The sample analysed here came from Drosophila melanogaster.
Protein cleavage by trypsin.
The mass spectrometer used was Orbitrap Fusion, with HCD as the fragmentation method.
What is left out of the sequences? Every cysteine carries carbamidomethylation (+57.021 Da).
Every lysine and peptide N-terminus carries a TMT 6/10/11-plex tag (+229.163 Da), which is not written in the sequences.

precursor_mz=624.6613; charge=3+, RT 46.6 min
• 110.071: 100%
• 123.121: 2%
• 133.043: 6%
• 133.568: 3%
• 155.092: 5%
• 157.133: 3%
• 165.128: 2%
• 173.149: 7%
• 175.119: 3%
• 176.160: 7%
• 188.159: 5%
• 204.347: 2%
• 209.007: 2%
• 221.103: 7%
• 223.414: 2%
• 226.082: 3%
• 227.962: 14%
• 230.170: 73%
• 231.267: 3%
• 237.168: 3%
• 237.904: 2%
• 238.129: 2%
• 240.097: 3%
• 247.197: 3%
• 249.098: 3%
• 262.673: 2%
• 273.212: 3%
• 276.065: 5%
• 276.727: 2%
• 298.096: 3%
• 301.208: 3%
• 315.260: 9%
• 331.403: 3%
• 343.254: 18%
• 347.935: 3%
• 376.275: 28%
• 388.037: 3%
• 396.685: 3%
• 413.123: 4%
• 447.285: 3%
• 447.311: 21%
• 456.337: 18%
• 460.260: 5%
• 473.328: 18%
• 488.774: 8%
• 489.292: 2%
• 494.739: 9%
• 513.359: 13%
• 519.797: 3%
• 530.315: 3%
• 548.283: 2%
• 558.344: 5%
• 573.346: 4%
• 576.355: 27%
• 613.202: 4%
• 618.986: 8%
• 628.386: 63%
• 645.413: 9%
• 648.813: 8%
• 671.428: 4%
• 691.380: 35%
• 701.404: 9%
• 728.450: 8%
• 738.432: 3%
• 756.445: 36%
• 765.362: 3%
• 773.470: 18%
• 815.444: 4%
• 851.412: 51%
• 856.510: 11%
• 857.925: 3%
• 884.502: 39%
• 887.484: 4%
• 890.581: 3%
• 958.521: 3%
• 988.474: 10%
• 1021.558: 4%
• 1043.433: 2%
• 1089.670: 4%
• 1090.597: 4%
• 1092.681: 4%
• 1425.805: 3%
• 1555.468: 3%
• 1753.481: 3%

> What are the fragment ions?
mz,ion
376.275,y1 +K
447.311,y2 +A
576.355,y3 +E
691.380,y4 +D
851.412,y5 +C
988.474,y6 +H
494.739,y6++
765.362,y11++
343.254,b1 +I
456.337,b2 +L
513.359,b3 +G
628.386,b4 +D
756.445,b5 +Q
884.502,b6 +Q
1021.558,b7 +H
648.813,b9++ +CD
558.344,y3-H2O
738.432,b5-H2O
315.260,a1
728.450,a5
856.510,a6
618.986,p-NH3+++
276.065,internal-CD
298.096,internal-HC
413.123,internal-HCD
110.071,Imm-H
133.043,Imm-C(cam)
230.170,intact tag

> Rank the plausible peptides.
ILGDQQHCDEAK
Estimated probability: 99%

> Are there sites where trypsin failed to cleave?
None present.

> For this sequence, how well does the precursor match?
With a calculated m/z of 624.6610, the error comes to +0.4 ppm.

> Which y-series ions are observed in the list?
y1, y2, y3, y4, y5, y6 and y11.

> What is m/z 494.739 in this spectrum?
Ion: y6++. m/z: 494.739. Corresponds to the last 6 residues (HCDEAK), charge 2+.